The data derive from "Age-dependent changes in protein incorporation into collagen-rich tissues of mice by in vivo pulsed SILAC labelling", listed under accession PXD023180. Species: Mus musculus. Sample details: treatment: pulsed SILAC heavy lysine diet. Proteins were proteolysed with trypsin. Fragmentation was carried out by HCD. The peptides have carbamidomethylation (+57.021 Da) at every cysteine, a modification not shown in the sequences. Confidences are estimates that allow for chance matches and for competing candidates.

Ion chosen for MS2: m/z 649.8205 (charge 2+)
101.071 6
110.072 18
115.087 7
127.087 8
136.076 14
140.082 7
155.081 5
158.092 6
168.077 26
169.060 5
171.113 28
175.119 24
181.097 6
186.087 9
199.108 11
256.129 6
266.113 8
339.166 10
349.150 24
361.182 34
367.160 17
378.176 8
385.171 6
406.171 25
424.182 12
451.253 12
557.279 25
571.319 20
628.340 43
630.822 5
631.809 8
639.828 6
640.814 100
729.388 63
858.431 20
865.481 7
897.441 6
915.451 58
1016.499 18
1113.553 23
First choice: QGPTGETGPIGER
Match confidence: 99%
Could also be: -
Formula: C53H87N17O21
Intensity explained: 80%
Bond coverage: 9 of 12
Taxon: Mus musculus
Measured neutral mass: 1297.626 Da
Specificity: one end was not made by the enzyme
Order taken from the database: Q1-G2, P9-I10, G11-E12
Peak assignments:
mz,ion
175.12,y1
361.18,y3
571.32,y5
628.34,y6
729.39,y7
858.43,y8
915.45,y9
1016.50,y10
1113.55,y11
557.28,y11^2
186.09,b2
897.44,y9-18
168.08,b2-18
169.06,b2-17
266.11,b3-17
367.16,b4-17
424.18,b5-17
101.07,a1
158.09,a2
640.81,parent-18^2
127.09,internal GP-28
155.08,internal GP
171.11,internal IG
181.10,internal PT-18
199.11,internal PT
256.13,internal GPT
385.17,internal PTGE